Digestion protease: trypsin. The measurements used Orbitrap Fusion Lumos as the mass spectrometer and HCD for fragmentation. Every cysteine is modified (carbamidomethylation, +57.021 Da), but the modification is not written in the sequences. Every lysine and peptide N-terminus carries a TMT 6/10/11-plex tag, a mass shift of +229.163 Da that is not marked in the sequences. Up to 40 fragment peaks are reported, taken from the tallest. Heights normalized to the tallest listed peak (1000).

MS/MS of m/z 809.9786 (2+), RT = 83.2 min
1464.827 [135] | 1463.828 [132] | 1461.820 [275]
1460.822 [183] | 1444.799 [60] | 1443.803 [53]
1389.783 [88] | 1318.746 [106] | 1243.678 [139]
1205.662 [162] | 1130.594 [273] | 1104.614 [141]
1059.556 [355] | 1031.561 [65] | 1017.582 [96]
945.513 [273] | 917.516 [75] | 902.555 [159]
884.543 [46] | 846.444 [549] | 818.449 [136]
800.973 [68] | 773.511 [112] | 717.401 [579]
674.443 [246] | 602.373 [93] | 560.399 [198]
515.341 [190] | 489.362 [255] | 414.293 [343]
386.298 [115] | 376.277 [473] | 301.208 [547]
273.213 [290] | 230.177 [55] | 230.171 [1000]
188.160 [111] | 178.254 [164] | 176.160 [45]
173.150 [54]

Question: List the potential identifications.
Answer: ALTSDEVNALK [almost certain, 99%]

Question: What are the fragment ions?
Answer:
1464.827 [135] n/a | 1463.828 [132] n/a | 1461.820 [275] n/a
1460.822 [183] n/a | 1444.799 [60] n/a | 1443.803 [53] n/a
1389.783 [88] n/a | 1318.746 [106] y10+ | 1243.678 [139] b10+
1205.662 [162] y9+ | 1130.594 [273] b9+ | 1104.614 [141] y8+
1059.556 [355] b8+ | 1031.561 [65] a8+ | 1017.582 [96] y7+
945.513 [273] b7+ | 917.516 [75] a7+ | 902.555 [159] y6+
884.543 [46] y6-H2O+ | 846.444 [549] b6+ | 818.449 [136] a6+
800.973 [68] precursor-H2O++ | 773.511 [112] y5+ | 717.401 [579] b5+
674.443 [246] y4+ | 602.373 [93] b4+ | 560.399 [198] y3+
515.341 [190] b3+ | 489.362 [255] y2+ | 414.293 [343] b2+
386.298 [115] a2+ | 376.277 [473] y1+ | 301.208 [547] b1+
273.213 [290] a1+ | 230.177 [55] n/a | 230.171 [1000] whole tag
188.160 [111] n/a | 178.254 [164] n/a | 176.160 [45] n/a
173.150 [54] n/a

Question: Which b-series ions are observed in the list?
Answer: b1, b2, b3, b4, b5, b6, b7, b8, b9 and b10.